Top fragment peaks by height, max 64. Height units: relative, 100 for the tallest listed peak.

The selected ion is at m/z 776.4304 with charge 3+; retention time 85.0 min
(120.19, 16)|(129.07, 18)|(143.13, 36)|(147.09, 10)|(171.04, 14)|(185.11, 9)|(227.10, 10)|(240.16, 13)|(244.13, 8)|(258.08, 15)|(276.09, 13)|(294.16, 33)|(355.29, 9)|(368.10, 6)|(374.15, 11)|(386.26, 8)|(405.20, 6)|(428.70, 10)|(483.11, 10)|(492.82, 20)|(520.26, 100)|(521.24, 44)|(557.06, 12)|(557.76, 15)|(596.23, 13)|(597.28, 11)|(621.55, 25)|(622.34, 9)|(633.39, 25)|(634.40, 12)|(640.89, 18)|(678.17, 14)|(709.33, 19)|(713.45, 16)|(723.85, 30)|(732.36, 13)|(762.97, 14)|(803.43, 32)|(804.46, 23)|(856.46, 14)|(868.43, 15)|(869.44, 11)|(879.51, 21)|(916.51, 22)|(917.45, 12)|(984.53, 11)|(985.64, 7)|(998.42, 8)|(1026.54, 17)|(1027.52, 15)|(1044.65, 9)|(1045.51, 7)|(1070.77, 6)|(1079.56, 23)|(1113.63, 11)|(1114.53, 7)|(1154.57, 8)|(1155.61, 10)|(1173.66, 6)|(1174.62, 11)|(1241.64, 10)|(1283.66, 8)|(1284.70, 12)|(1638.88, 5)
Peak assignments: 120.19 imm(F) | 129.07 y1-18 | 143.13 a2 | 147.09 y1 | 171.04 b2 | 240.16 a3 | 276.09 y2-18 | 294.16 y2 | 405.20 y3-18 | 520.26 y4 | 521.24 y4 M+1 | 633.39 y5 | 634.40 y5 M+1 | 732.36 y6 | 762.97 b13^2 | 803.43 y7 | 879.51 b8 | 916.51 y8 | 917.45 y8 M+1 | 1026.54 b9 | 1044.65 y9 | 1045.51 y9 M+1 | 1070.77 y18-17^2 | 1079.56 y18^2 | 1154.57 b10 | 1155.61 y10-18 | 1173.66 y10 | 1283.66 b11 | 1284.70 y11-17
Suggested sequence: AVPVRQDIFQEQLAVIPEFK
Posterior probability: 99%
Elemental formula: C108H171N27O30
Bond coverage: 12 of 19
Measured neutral mass: 2326.269 Da
Order not fixed by the main ion series: A1-V2, P3-I8, P17-E18

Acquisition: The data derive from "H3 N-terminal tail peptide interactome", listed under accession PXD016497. The sample is from Xenopus laevis. The peptides come from proteins digested with trypsin. Data were collected with HCD fragmentation on Orbitrap Fusion. Fragment m/z values are accurate only to about 0.5.